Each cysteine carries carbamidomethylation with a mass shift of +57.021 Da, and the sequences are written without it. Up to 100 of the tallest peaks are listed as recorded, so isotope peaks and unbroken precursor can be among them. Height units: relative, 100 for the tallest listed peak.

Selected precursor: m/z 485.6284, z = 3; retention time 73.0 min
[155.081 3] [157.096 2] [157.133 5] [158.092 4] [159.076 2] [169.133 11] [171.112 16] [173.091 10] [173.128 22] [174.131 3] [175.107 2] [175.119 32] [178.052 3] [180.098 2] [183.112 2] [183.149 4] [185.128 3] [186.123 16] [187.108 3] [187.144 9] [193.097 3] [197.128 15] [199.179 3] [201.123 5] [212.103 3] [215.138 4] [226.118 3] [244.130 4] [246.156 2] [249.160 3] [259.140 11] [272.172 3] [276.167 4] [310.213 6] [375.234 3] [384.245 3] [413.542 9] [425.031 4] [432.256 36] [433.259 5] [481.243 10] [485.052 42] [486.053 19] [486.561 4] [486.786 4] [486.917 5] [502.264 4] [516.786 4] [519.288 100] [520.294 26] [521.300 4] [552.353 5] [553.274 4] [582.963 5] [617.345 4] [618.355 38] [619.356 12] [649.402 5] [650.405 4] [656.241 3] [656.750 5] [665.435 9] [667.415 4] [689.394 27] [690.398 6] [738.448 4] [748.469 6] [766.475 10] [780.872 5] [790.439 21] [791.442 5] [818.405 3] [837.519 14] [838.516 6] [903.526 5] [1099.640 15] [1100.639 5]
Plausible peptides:
1. VAGKPVLTAVSGVTR (99%)
Monoisotopic mass: 1453.8617 Da | Explained intensity: 75% | Protein: Zinc finger CCCH domain-containing protein 11A (Zc3h11a, Q6NZF1) | Observed mass: 1453.863 Da
Fragment matches: 519.288 (y5), 618.355 (y6), 432.256 (y4), 175.119 (y1), 689.394 (y7), 520.294 (y5+i), 173.128 (int. VT-CO), 790.439 (y8), 171.112 (b2), 186.123 (int. GK), 197.128 (int. PV), 1099.640 (y11), 837.519 (b9), 619.356 (y6+i), 169.133 (int. PV-CO), 259.140 (y2-NH3), 173.091 (int. TA), 766.475 (b8), 187.144 (int. LT-CO), 665.435 (b7), 748.469 (b8-H2O), 690.398 (y7+i), 838.516 (b9+i), 310.213 (int. PVL), 201.123 (int. VT), 552.353 (b6), 1100.639 (y11+i), 903.526 (y9), 433.259 (y4+i), 791.442 (y8+i), 276.167 (y2), 158.092 (y1-NH3), 215.138 (int. LT), 521.300 (y5+2i), 502.264 (y5-NH3), 244.130 (int. VSG), 187.108 (int. VS), 174.131 (int. VT-CO+i), 375.234 (y3), 226.118 (int. VSG-H2O), 155.081 (int. TA-H2O), 183.112 (int. VT-H2O), 157.096 (int. GV)

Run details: The biological source of the sample is Mus musculus. The sample: strain: conditionally immortalized mouse podocyte line; material: differentiated podocytes (cultured cells); treatment: dasatinib; dose: 2 µM; time: 1 h treatment; extract: phosphotyrosine immunoprecipitation, in-gel trypsin digest. The sample was digested using trypsin. Mass spectrometer: Q Exactive.